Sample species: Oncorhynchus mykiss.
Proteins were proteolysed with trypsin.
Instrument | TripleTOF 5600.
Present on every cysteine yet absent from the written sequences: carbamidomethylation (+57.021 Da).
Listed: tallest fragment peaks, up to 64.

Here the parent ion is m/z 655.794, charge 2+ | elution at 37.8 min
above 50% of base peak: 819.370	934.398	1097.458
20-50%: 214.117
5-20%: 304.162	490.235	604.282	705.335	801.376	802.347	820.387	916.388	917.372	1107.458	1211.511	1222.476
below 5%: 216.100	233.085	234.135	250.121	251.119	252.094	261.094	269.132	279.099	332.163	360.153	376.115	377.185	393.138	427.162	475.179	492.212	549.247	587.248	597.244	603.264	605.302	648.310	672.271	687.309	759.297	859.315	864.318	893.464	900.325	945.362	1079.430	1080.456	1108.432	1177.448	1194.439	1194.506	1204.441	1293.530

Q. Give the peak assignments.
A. {"y2 +ER": 304.162, "y3 +W": 490.235, "y4 +N": 604.282, "y5 +T": 705.335, "y6 +N": 819.370, "y7 +D": 934.398, "y8 +Y": 1097.458, "y8^2": 549.247, "y9 +N": 1211.511, "b2 +VN": 214.117, "b3 +Y": 377.185, "b4 +D": 492.212, "y4-NH3": 587.248, "y5-H2O": 687.309, "y6-H2O": 801.376, "y6-NH3": 802.347, "y7-H2O": 916.388, "y7-NH3": 917.372, "y8-NH3": 1080.456, "y9-H2O^2": 597.244, "b3-NH3": 360.153, "b4-NH3": 475.179, "NT internal": 216.100, "YD internal": 279.099, "NYD internal": 393.138}

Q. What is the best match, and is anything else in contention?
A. VNYDNTNWER
Certainty: 99%

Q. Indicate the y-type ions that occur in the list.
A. y2, y3, y4, y5, y6, y7, y8 and y9.

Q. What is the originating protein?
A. Aminopeptidase (anpepb, A0A8C7W899), residues 651 to 660; it is shared, with other genes numbering 1.

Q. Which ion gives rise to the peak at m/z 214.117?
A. Peak at m/z 214.117, assigned b2: the first 2 residues (VN), charge 1+.